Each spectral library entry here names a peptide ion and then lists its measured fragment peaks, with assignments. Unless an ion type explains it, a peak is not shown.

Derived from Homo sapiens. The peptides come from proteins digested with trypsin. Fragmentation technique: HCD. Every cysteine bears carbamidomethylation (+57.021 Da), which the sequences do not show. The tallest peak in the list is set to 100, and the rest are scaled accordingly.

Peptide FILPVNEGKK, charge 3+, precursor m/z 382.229
'102.055': 5 E immonium
'120.081': 100 F immonium
'129.102': 35 y1-H2O
'130.086': 11 y1-NH3
'147.113': 13 y1
'169.133': 20 int PV-CO
'183.149': 6 int LP-CO
'186.124': 5 int GK
'197.128': 8 int PV
'211.144': 6 int LP
'233.165': 57 a2
'244.093': 4 int NE
'261.160': 13 b2
'311.172': 4 int PVN
'332.229': 5 y3
'386.221': 39 y7(2+)
'440.213': 5 int PVNE
'442.763': 7 y8(2+)
'461.270': 5 y4
'558.286': 4 y5-NH3
'575.314': 23 y5
'625.330': 6 int PVNEGK
'674.383': 21 y6
'771.434': 28 y7
Assignment confidence: 99%